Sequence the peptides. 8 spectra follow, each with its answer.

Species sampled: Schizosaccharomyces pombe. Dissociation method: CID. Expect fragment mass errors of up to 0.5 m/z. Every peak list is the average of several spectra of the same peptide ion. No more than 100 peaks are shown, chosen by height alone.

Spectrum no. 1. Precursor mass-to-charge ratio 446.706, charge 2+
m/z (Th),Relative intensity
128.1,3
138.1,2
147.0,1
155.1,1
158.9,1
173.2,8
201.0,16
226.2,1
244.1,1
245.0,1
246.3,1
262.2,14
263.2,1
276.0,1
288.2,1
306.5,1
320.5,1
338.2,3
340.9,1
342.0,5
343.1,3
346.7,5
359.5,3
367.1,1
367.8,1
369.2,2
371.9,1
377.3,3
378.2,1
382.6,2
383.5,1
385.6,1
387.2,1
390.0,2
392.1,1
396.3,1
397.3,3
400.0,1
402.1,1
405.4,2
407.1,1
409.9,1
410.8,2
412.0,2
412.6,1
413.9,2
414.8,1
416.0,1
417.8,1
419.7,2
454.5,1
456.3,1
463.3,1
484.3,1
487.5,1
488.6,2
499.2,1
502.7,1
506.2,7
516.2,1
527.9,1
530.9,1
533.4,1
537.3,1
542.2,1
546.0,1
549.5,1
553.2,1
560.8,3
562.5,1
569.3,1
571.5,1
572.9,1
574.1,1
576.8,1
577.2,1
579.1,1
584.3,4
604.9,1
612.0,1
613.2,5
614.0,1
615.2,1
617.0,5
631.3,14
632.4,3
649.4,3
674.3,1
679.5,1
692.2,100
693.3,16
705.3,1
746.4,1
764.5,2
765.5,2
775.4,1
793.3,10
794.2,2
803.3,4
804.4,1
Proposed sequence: VTWEDDK
Confidence: 99%
Other possibilities: n/a
Mods: none | Molecular formula: C39H57N9O15
Identified fragments: [(262.2, "y2"), (377.3, "y3"), (506.2, "y4"), (692.2, "y5"), (346.7, "y5²⁺"), (793.3, "y6"), (397.3, "y6²⁺"), (201.0, "b2"), (631.3, "b5"), (613.2, "b5-H2O"), (173.2, "a2"), (378.2, "y3 isotope"), (632.4, "b5 isotope"), (693.3, "y5 isotope"), (794.2, "y6 isotope")]

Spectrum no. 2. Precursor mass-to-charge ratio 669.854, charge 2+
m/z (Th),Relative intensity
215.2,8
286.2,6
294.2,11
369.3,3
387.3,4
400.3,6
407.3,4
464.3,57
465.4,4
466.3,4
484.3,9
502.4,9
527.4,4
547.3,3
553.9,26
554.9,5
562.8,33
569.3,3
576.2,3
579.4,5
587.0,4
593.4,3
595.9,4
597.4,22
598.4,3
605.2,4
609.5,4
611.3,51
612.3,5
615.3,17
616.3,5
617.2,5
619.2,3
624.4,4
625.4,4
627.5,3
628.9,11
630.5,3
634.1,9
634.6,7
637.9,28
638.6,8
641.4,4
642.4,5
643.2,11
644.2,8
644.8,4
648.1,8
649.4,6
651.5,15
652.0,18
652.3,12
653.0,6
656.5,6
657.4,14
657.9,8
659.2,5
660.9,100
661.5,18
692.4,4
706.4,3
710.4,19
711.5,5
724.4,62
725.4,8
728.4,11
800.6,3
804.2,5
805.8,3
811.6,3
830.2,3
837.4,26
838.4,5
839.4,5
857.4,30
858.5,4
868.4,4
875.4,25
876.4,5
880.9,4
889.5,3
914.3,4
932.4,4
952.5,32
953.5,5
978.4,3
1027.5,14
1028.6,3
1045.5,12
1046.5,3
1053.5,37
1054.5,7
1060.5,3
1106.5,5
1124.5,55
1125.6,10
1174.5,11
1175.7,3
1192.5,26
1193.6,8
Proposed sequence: TLATDILM[Oxidation]GLM[Oxidation]K
Confidence: 99%
Other possibilities: n/a
Mods: oxidation on M8 and oxidation on M11 | Molecular formula: C57H103N13O19S2
Identified fragments: [(294.2, "y2"), (407.3, "y3"), (464.3, "y4"), (611.3, "y5"), (724.4, "y6"), (837.4, "y7"), (952.5, "y8"), (1053.5, "y9"), (1124.5, "y10"), (562.8, "y10²⁺"), (215.2, "b2"), (286.2, "b3"), (387.3, "b4"), (502.4, "b5"), (615.3, "b6"), (728.4, "b7"), (875.4, "b8"), (932.4, "b9"), (1045.5, "b10"), (1192.5, "b11"), (1106.5, "y10-H2O"), (553.9, "y10-H2O²⁺"), (484.3, "b5-H2O"), (710.4, "b7-H2O"), (857.4, "b8-H2O"), (1027.5, "b10-H2O"), (1174.5, "b11-H2O"), (660.9, "parent-H2O²⁺"), (465.4, "y4 isotope"), (612.3, "y5 isotope"), (616.3, "b6 isotope"), (711.5, "b7-H2O isotope"), (725.4, "y6 isotope"), (838.4, "y7 isotope"), (858.5, "b8-H2O isotope"), (876.4, "b8 isotope"), (953.5, "y8 isotope"), (1028.6, "b10-H2O isotope"), (1046.5, "b10 isotope"), (1054.5, "y9 isotope"), (1125.6, "y10 isotope"), (1175.7, "b11-H2O isotope"), (1193.6, "b11 isotope")]

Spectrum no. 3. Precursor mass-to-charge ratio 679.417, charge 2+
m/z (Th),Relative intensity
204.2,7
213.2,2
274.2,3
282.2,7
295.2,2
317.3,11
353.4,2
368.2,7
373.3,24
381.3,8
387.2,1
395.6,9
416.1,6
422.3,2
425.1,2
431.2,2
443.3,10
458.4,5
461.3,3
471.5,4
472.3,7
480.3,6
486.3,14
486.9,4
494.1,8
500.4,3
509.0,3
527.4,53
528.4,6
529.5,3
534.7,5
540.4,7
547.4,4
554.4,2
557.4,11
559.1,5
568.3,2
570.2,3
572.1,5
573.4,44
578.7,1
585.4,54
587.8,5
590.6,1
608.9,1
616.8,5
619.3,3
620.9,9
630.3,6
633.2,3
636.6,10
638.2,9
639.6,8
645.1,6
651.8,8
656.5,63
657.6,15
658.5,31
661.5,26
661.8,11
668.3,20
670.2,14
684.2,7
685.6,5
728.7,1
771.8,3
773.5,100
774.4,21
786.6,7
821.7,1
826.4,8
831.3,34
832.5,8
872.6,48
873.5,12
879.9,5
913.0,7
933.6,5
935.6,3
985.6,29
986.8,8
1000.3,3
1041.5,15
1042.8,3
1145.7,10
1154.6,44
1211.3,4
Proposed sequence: VLC[Carbamidomethyl]LVVFPLLGK
Confidence: 99%
Other possibilities: n/a
Mods: carbamidomethylation on C3 | Molecular formula: C66H112N14O14S
Identified fragments: [(204.2, "y2"), (317.3, "y3"), (527.4, "y5"), (773.5, "y7"), (872.6, "y8"), (985.6, "y9"), (1145.7, "y10"), (573.4, "y10²⁺"), (213.2, "b2"), (373.3, "b3"), (486.3, "b4"), (585.4, "b5"), (1041.5, "b9"), (1154.6, "b10"), (458.4, "a4"), (557.4, "a5"), (670.2, "parent-H2O²⁺"), (528.4, "y5 isotope"), (774.4, "y7 isotope"), (873.5, "y8 isotope")]

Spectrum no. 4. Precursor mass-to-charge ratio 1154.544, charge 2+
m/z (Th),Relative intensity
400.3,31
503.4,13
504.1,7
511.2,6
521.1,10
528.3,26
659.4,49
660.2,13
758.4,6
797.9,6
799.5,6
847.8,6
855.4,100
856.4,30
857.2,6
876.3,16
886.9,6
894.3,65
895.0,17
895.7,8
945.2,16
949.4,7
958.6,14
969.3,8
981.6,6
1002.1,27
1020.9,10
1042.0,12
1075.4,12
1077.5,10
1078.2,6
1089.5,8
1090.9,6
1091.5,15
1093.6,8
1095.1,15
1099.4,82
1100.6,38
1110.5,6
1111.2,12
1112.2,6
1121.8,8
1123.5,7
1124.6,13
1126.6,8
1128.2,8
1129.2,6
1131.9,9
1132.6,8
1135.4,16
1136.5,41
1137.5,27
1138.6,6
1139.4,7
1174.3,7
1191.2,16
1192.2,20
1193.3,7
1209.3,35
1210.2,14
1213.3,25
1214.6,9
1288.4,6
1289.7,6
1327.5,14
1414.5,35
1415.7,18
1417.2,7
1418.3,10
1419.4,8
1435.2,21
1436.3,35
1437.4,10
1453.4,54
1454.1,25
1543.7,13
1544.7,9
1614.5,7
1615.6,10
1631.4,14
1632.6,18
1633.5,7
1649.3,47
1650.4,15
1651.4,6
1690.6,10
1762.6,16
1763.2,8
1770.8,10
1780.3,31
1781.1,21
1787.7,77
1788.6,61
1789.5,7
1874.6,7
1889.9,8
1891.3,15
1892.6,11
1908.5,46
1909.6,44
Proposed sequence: TGFSQPFESNNPFPVMQPQR
Confidence: 99%
Other possibilities: n/a
Mods: none | Molecular formula: C103H150N28O31S
Identified fragments: [(400.3, "y3"), (528.3, "y4"), (659.4, "y5"), (758.4, "y6"), (855.4, "y7"), (1099.4, "y9"), (1213.3, "y10"), (1327.5, "y11"), (1414.5, "y12"), (1543.7, "y13"), (1690.6, "y14"), (1787.7, "y15"), (958.6, "y16²⁺"), (1075.4, "y18²⁺"), (521.1, "b5"), (894.3, "b8"), (1209.3, "b11"), (1453.4, "b13"), (1908.5, "b17"), (511.2, "y4-NH3"), (949.4, "y16-H2O²⁺"), (504.1, "b5-NH3"), (876.3, "b8-H2O"), (1078.2, "b10-NH3"), (1191.2, "b11-H2O"), (1192.2, "b11-NH3"), (1288.4, "b12-H2O"), (1632.6, "b15-NH3"), (1762.6, "b16-H2O"), (1002.1, "y17²⁺ or y8"), (1095.1, "y19-H2O²⁺ or b10"), (856.4, "y7 isotope"), (1100.6, "y9 isotope"), (1193.3, "b11-NH3 isotope"), (1210.2, "b11 isotope"), (1415.7, "y12 isotope"), (1544.7, "y13 isotope"), (1633.5, "b15-NH3 isotope"), (1788.6, "y15 isotope"), (1909.6, "b17 isotope")]

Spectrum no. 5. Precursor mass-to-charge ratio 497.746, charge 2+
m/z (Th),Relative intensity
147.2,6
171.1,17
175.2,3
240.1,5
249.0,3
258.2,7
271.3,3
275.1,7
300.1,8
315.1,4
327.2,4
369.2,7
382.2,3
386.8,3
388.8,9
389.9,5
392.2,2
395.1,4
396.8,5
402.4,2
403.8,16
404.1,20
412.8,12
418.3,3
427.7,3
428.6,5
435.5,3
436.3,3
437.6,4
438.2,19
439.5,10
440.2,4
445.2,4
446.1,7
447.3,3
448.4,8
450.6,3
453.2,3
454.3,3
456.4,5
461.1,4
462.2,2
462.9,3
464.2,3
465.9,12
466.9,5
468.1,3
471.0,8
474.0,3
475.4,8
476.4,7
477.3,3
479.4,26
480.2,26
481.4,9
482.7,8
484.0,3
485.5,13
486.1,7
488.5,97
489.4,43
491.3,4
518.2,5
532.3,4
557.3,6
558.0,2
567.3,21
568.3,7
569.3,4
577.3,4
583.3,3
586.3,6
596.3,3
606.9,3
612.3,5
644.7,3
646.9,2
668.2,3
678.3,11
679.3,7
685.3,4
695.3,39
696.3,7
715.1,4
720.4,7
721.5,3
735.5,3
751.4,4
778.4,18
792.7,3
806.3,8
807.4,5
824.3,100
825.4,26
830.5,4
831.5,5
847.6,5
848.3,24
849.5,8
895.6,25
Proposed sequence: VAEQEYQK
Confidence: 99%
Other possibilities: n/a
Mods: none | Molecular formula: C43H67N11O16
Identified fragments: [(275.1, "y2"), (438.2, "y3"), (567.3, "y4"), (695.3, "y5"), (824.3, "y6"), (412.8, "y6²⁺"), (448.4, "y7²⁺"), (171.1, "b2"), (300.1, "b3"), (557.3, "b5"), (848.3, "b7"), (678.3, "y5-NH3"), (806.3, "y6-H2O"), (403.8, "y6-H2O²⁺"), (488.5, "parent-H2O²⁺"), (568.3, "y4 isotope"), (679.3, "y5-NH3 isotope"), (696.3, "y5 isotope"), (825.4, "y6 isotope")]

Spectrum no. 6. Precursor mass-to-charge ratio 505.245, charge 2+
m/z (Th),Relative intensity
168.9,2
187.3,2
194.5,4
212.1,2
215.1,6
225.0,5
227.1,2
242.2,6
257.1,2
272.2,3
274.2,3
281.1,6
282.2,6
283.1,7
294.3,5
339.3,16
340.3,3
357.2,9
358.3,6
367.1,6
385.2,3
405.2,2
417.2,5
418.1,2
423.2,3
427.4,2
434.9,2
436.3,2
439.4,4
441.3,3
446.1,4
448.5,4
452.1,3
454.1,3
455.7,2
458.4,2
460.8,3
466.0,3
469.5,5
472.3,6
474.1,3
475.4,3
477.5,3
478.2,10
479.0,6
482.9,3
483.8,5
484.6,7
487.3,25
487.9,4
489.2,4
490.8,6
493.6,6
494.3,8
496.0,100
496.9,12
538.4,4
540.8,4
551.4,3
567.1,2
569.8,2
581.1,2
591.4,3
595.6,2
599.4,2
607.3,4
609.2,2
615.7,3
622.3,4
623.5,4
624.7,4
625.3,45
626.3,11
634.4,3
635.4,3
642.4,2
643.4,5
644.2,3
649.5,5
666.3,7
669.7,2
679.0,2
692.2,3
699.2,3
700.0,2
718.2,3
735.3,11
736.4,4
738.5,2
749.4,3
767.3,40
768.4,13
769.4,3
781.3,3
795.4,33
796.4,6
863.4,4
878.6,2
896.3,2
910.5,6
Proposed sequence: VDGLSDEFK
Confidence: 99%
Other possibilities: n/a
Mods: none | Molecular formula: C44H68N10O17
Identified fragments: [(423.2, "y3"), (625.3, "y5"), (795.4, "y7"), (910.5, "y8"), (215.1, "b2"), (272.2, "b3"), (385.2, "b4"), (472.3, "b5"), (863.4, "b8"), (405.2, "y3-H2O"), (607.3, "y5-H2O"), (357.2, "a4"), (496.0, "parent-H2O²⁺"), (626.3, "y5 isotope"), (796.4, "y7 isotope")]

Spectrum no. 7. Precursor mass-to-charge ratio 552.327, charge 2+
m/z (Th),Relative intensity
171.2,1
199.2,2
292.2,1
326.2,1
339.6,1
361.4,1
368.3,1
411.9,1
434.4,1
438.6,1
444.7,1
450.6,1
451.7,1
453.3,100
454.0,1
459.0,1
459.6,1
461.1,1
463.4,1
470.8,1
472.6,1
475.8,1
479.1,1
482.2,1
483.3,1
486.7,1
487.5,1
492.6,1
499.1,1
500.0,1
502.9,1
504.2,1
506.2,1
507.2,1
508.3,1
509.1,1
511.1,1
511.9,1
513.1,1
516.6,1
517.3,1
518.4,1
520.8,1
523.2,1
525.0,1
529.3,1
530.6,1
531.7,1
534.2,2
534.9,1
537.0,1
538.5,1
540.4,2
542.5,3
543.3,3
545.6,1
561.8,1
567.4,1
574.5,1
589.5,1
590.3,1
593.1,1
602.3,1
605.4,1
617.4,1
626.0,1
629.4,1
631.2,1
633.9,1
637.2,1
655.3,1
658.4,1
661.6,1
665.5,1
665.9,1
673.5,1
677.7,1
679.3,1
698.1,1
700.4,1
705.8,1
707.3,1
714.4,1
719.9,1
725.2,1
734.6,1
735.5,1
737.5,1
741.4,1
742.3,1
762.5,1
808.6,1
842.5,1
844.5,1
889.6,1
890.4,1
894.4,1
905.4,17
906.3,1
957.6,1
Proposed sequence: VVPAYSNLIK
Confidence: 90%
Other possibilities: n/a
Mods: none | Molecular formula: C52H86N12O14
Identified fragments: [(905.4, "y8"), (453.3, "y8²⁺"), (543.3, "parent-H2O²⁺"), (906.3, "y8 isotope")]

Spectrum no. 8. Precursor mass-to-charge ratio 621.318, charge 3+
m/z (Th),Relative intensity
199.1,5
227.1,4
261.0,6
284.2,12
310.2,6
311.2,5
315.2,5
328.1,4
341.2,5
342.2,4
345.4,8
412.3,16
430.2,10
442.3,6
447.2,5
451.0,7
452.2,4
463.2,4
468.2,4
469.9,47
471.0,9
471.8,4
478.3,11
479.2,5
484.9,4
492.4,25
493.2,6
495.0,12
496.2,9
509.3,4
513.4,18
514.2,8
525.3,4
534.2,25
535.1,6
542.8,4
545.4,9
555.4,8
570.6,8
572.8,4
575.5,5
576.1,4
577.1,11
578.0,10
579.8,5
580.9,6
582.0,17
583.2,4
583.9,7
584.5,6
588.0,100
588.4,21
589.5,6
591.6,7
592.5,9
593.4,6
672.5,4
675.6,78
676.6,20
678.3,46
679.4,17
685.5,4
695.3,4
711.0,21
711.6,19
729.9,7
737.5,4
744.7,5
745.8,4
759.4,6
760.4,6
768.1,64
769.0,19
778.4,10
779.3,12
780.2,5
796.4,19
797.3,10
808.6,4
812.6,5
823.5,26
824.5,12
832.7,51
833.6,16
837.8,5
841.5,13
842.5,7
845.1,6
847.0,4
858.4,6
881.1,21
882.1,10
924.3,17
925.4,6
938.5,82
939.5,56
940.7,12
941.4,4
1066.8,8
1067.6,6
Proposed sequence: TPENAPWKPYWFGIR
Confidence: 99%
Other possibilities: n/a
Mods: none | Molecular formula: C91H124N22O21
Identified fragments: [(345.4, "y3"), (492.4, "y4"), (678.3, "y5"), (841.5, "y6"), (938.5, "y7"), (469.9, "y7²⁺"), (534.2, "y8²⁺"), (675.6, "y10²⁺"), (711.0, "y11²⁺"), (768.1, "y12²⁺"), (832.7, "y13²⁺"), (881.1, "y14²⁺"), (588.0, "y14³⁺"), (199.1, "b2"), (328.1, "b3"), (442.3, "b4"), (513.4, "b5"), (796.4, "b7"), (924.3, "b8"), (310.2, "b3-H2O"), (778.4, "b7-H2O"), (823.5, "y6-H2O or y13-H2O²⁺"), (493.2, "y4 isotope"), (679.4, "y5 isotope"), (797.3, "b7 isotope"), (842.5, "y6 isotope"), (925.4, "b8 isotope"), (939.5, "y7 isotope")]